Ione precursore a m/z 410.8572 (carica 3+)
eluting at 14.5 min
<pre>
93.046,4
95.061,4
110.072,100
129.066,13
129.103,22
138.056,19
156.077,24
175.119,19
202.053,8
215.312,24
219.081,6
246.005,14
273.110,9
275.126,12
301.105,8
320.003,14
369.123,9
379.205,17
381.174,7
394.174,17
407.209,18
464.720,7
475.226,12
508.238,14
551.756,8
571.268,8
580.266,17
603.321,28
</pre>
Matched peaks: 175.12 is y1, 407.21 is y7(2+), 464.72 is y8(2+), 508.24 is y9(2+), 551.76 is y10(2+), 580.27 is y11(2+), 129.07 is b2, 110.07 is H immonium
Putative peptide: AGSSDSHNSGRR
P(correct): 0.99
Modified residues: none | Chemical formula: C45H75N21O20 | Theoretical neutral mass: 1229.5497 Da | Mass error: +0.0 ppm | Intensity explained: 42% | Bonds covered: 6 of 11 | Neutral mass: 1229.550 Da | Order not fixed by the main ion series: S6-R11

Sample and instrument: The material is from Mus musculus. Experimental condition: material: nuclear extract; extract: GFP-trap immunoprecipitate. Proteolytic enzyme: trypsin. The mass spectrometer used was Q Exactive HF-X, with HCD as the fragmentation method.